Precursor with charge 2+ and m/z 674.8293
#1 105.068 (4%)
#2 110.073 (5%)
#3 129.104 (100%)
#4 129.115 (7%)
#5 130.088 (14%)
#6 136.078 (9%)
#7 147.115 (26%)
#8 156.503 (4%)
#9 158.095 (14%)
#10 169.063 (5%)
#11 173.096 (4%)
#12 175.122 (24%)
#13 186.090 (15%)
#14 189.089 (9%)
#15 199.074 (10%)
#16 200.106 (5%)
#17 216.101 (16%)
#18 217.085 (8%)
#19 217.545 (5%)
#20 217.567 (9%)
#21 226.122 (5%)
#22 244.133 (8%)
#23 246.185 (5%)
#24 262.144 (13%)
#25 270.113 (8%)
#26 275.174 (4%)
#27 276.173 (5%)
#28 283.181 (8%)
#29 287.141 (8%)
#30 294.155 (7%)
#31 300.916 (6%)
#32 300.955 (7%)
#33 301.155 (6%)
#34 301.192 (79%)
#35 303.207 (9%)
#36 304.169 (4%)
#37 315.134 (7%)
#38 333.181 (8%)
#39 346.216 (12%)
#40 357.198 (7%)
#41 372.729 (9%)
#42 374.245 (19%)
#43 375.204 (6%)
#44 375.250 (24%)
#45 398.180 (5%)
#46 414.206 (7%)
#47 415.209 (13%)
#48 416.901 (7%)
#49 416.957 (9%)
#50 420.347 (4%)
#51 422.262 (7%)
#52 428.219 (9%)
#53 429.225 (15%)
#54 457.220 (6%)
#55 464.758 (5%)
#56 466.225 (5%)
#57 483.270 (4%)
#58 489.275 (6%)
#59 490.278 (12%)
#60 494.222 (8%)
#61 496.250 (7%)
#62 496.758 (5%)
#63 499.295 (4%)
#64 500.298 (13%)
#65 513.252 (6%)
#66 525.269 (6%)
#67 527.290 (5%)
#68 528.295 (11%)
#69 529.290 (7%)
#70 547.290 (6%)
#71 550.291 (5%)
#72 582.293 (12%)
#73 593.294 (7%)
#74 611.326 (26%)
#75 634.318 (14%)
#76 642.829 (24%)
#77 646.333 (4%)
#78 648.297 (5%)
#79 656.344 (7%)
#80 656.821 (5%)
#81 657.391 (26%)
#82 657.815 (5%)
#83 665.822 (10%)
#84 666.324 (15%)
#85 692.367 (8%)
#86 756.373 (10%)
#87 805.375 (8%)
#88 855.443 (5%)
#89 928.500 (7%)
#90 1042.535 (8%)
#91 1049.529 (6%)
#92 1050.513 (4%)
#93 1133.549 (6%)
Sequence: NANGHVIM[Oxidation]YADK
How sure: 0.99
Other candidates: none
Mods: oxidation on M8
Formula: C57H89N17O19S
Calculated mass: 1347.6241 Da
Precursor mass error: +14.8 ppm
Cleavages seen: 9 of 11
Peaks accounted for:
ion	m/z
imm. H	110.073
y1-H2O	129.104
y1-NH3	130.088
imm. Y	136.078
y1	147.115
a2	158.095
b2-NH3	169.063
b2	186.090
y2-H2O	244.133
y2	262.144
y3	333.181
y7++	428.219
y8-CH4SO++	464.758
a5	466.225
b5	494.222
y4	496.250
y8++	496.758
y9++	525.269
y10-CH4SO++	550.291
y10++	582.293
b6	593.294
precursor-CH4SO++	642.829
precursor-H2O++	665.822
precursor-NH3++	666.324
y6	756.373
y7	855.443
y8-CH4SO	928.500
y9	1049.529

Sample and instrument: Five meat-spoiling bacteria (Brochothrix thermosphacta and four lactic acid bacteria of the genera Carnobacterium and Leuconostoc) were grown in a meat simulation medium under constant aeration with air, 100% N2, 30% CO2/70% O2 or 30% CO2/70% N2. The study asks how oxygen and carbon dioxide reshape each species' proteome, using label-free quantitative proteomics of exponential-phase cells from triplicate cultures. Sample details: material: bacterial cells; medium: meat simulation medium; time: exponential growth phase. The proteins had been digested by trypsin. The spectra come from Q Exactive HF-X, and fragmentation was by HCD.